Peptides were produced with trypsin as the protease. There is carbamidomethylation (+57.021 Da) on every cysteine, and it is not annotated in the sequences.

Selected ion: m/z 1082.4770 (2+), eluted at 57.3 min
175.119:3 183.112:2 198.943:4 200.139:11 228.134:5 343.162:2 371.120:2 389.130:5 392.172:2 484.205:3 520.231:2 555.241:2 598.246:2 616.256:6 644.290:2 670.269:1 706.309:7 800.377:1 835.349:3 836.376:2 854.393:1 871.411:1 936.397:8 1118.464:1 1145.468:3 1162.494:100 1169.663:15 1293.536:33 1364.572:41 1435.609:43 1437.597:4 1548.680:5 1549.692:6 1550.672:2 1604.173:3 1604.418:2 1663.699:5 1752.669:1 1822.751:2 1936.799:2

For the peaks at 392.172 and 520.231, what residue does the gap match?
Delta = 128.059; match: glutamine (Q) (residue mass 128.059).

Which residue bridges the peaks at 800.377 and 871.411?
Taking the difference yields 71.034, in agreement with alanine (A), residue mass 71.037.

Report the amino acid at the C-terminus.
Arginine, written R.

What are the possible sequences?
  NIDGTDIAAMPETEWQGCR | 99%

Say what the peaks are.
175.119 y1; 392.172 y3; 520.231 y4; 706.309 y5; 835.349 y6; 936.397 y7; 1162.494 y9; 1293.536 y10; 1364.572 y11; 1435.609 y12; 1548.680 y13; 1936.799 y17; 228.134 b2; 343.162 b3; 616.256 b6; 800.377 b8; 871.411 b9; 1145.468 y9-NH3; 484.205 b5-NH3; 598.246 b6-H2O; 854.393 b9-NH3; 200.139 a2; 389.130 int(DGTD); 1549.692 y13 13C

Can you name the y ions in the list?
y1, y3, y4, y5, y6, y7, y9, y10, y11, y12, y13 and y17.

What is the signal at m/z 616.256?
The identity of the m/z 616.256 peak is b6: the first 6 residues (NIDGTD), charge 1+.